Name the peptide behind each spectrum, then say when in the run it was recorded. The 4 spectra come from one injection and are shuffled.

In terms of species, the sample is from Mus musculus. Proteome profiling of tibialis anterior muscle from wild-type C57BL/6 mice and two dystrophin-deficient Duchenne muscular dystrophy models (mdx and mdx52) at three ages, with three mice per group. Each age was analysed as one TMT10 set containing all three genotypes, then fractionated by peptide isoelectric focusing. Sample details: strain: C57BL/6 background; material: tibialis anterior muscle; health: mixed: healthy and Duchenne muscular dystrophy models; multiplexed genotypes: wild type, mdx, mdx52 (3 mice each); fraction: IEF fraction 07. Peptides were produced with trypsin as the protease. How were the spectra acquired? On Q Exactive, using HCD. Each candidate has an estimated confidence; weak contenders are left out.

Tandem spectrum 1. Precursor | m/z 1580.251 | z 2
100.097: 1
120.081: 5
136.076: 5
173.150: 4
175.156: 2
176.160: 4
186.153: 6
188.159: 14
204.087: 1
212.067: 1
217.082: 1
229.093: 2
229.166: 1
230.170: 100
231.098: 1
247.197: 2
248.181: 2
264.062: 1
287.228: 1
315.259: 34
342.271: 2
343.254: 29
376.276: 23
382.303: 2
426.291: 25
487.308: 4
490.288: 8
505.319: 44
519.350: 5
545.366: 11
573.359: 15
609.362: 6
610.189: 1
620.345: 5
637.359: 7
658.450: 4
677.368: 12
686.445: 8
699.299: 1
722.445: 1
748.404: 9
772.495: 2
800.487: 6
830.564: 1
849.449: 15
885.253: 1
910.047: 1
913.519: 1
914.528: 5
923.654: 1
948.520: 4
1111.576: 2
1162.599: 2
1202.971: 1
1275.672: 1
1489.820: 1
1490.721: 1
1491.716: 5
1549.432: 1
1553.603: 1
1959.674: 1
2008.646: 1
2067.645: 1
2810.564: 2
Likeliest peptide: [TMT6plex]-IM[Oxidation]FINNC[Carbamidomethyl]SLTDDSEYYVTAGDEK[TMT6plex] [99%]
Fragment assignments:
376.276 → y1
505.319 → y2
620.345 → y3
677.368 → y4
748.404 → y5
849.449 → y6
948.520 → y7
1111.576 → y8
1490.721 → y11
343.254 → b1
490.288 → b2
637.359 → b3
487.308 → y2-H2O
426.291 → b2-CH4SO
573.359 → b3-CH4SO
686.445 → b4-CH4SO
800.487 → b5-CH4SO
914.528 → b6-CH4SO
315.259 → a1
609.362 → a3
217.082 → TD internal
229.093 → NN internal
120.081 → F immonium
136.076 → Y immonium
230.170 → whole tag
Elution time: 55.7 minutes

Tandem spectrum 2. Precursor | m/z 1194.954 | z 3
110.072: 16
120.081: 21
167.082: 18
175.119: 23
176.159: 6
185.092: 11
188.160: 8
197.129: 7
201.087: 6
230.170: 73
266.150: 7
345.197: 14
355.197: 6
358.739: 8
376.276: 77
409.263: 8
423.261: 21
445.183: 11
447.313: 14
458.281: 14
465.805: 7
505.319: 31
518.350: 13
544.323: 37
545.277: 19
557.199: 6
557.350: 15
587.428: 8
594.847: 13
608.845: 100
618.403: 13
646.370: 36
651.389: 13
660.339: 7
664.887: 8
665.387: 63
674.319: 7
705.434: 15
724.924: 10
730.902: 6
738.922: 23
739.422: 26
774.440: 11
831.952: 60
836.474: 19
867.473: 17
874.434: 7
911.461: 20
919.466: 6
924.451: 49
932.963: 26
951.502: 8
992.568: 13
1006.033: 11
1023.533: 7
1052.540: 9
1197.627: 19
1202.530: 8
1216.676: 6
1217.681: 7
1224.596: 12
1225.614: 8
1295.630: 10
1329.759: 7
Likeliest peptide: [TMT6plex]-K[TMT6plex]EELEELFADAPSLGAEAGDTDMSIEK[TMT6plex] [99%]
Fragment assignments:
376.276 → y1
505.319 → y2
618.403 → y3
705.434 → y4
836.474 → y5
951.502 → y6
1052.540 → y7
1224.596 → y9
1295.630 → y10
587.428 → b1
358.739 → b2++
423.261 → b3++
544.323 → b5++
1216.676 → b6
608.845 → b6++
1329.759 → b7
665.387 → b7++
738.922 → b8++
774.440 → b9++
831.952 → b10++
867.473 → b11++
167.082 → PS-H2O internal
185.092 → PS internal
201.087 → AE internal
355.197 → PSLG internal
120.081 → F immonium
230.170 → whole tag
739.422 → b8++ 13C
1217.681 → b6 13C
Elution time: 57.8 minutes

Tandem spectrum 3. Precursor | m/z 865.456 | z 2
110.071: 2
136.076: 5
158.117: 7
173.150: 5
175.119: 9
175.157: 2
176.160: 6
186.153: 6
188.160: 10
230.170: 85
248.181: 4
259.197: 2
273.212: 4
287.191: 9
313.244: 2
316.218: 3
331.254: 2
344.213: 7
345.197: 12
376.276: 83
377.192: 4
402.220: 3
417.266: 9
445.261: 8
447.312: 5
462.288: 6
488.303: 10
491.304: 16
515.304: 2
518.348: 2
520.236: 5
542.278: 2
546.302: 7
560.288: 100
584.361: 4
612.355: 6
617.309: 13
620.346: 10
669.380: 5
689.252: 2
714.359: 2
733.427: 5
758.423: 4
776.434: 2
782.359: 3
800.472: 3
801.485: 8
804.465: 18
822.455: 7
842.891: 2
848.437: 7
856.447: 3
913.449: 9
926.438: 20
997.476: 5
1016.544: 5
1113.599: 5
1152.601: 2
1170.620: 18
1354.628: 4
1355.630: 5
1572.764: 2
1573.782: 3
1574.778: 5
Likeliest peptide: [TMT6plex]-GGTDGPPDALEDK[TMT6plex] [99%]
Fragment assignments:
376.276 → y1
491.304 → y2
620.346 → y3
733.427 → y4
804.465 → y5
1016.544 → y7
1113.599 → y8
1170.620 → y9
287.191 → b1
344.213 → b2
445.261 → b3
560.288 → b4
617.309 → b5
714.359 → b6
926.438 → b8
997.476 → b9
1354.628 → b12
1152.601 → y9-H2O
542.278 → b4-H2O
259.197 → a1
316.218 → a2
417.266 → a3
856.447 → precursor-H2O++
230.170 → whole tag
1355.630 → b12 13C
Elution time: 36.1 minutes

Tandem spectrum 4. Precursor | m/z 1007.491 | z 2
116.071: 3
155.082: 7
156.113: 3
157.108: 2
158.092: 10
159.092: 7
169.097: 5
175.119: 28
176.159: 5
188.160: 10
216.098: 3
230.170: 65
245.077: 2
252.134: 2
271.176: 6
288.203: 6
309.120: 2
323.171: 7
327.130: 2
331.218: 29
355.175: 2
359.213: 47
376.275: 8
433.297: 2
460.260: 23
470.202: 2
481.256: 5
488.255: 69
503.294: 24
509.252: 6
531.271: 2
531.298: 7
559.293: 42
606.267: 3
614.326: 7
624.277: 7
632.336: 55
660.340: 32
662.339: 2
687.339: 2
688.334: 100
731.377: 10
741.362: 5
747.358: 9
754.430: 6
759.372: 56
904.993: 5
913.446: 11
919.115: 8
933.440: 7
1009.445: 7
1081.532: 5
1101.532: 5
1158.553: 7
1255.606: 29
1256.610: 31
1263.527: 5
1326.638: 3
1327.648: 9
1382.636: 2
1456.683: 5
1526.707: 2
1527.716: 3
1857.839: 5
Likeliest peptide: [TMT6plex]-EEAEAPGPAWDESQLR [99%]
Fragment assignments:
175.119 → y1
288.203 → y2
503.294 → y4
632.336 → y5
747.358 → y6
933.440 → y7
1101.532 → y9
1158.553 → y10
1255.606 → y11
1326.638 → y12
359.213 → b1
488.255 → b2
559.293 → b3
688.334 → b4
759.372 → b5
913.446 → b7
1081.532 → b9
1382.636 → b11
157.108 → y1-H2O
158.092 → y1-NH3
271.176 → y2-NH3
614.326 → y5-H2O
741.362 → b5-H2O
331.218 → a1
460.260 → a2
531.298 → a3
660.340 → a4
731.377 → a5
155.082 → PG internal
169.097 → AP internal
216.098 → SQ internal
245.077 → DE internal
252.134 → PGP internal
323.171 → APGP internal
355.175 → PAW internal
470.202 → PAWD internal
509.252 → PGPAW internal
624.277 → PGPAWD internal
159.092 → W immonium
230.170 → whole tag
1256.610 → y11 13C
Elution time: 41.6 minutes